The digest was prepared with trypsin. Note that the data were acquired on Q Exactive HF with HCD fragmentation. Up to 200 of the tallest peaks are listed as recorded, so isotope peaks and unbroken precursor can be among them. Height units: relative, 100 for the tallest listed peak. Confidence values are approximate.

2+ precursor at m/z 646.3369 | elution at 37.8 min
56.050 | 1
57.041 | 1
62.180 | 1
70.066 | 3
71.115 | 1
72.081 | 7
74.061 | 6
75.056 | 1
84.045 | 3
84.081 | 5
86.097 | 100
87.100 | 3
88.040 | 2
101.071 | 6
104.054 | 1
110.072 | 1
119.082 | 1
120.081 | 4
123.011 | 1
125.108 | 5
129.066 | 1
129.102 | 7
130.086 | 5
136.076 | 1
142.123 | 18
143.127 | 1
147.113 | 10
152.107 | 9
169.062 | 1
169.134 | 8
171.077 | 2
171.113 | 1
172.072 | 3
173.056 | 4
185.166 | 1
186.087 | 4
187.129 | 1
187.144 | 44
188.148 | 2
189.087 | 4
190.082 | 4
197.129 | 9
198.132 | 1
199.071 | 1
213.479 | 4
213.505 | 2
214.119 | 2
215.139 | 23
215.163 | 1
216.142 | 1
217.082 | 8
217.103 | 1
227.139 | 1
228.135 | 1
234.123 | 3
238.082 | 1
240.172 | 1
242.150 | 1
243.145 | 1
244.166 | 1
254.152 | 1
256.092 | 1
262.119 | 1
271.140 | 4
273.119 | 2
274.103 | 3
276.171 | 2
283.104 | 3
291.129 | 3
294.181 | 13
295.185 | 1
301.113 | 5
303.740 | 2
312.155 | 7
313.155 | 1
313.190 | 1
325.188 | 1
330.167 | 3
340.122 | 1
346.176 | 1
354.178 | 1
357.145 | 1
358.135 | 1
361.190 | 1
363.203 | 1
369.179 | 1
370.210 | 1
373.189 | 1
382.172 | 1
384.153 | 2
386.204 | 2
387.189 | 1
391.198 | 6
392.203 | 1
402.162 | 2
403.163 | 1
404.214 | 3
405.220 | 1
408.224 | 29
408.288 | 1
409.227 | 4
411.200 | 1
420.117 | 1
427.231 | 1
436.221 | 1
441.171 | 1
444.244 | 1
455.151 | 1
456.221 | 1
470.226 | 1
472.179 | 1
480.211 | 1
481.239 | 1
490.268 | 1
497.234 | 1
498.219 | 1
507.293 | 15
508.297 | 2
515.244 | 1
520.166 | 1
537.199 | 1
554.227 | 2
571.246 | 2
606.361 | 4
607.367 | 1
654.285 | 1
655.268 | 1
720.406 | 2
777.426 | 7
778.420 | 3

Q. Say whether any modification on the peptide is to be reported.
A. Nope.

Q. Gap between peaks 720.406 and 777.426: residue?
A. The match is glycine (G): gap 57.020, residue mass 57.021.

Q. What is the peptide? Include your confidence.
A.
1. LTDGQGNVVNFK (very strong, 99%)

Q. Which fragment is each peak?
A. 86.097 Imm-L/I, 187.144 a2, 408.224 y3, 215.139 b2, 507.293 y4, 294.181 y2, 147.113 y1, 197.129 b2-18, 217.082 internal TD, 777.426 y7, 129.102 y1-18, 312.155 b3-18, 72.081 Imm-V, 391.198 y3-17, 74.061 Imm-T, 101.071 Imm-Q, 130.086 y1-17, 84.081 Imm-K-17, 301.113 internal DGQ, 186.087 internal GQ, 120.081 Imm-F, 606.361 y5, 409.227 y3 isotope, 271.140 internal GNV, 173.056 internal DG, 189.087 internal TD-28, 274.103 internal TDG, 87.100 Imm-L/I isotope, 234.123 internal NF-28, 84.045 Imm-Q-17, 172.072 internal GN, 330.167 b3, 402.162 internal TDGQ, 214.119 internal NV, 188.148 a2 isotope, 508.297 y4 isotope, 88.040 Imm-D, 720.406 y6, 276.171 y2-18, 216.142 b2 isotope, 387.189 b4, 262.119 internal NF, 515.244 b5, 370.210 internal GNVV, 490.268 y4-17, 256.092 internal TDG-18, 313.190 internal NVV, 607.367 y5 isotope, 358.135 internal DGQG, 497.234 b5-18, 498.219 b5-17, 369.179 b4-18, 199.071 internal TD-18, 295.185 y2 isotope, 313.155 b3-18 isotope, 198.132 b2-18 isotope, 392.203 y3-17 isotope, 403.163 internal TDGQ isotope, 427.231 internal NVVN

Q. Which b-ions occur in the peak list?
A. b2, b3, b4 and b5.

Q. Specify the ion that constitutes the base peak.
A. The annotation at m/z 86.097 is Imm-L/I, which stands for the immonium ion of leucine or isoleucine.

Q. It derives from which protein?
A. ATP-binding subunit ClpA (ClpA) (FTRO_0080070, A0A3F3H4L1), residues 558 to 569.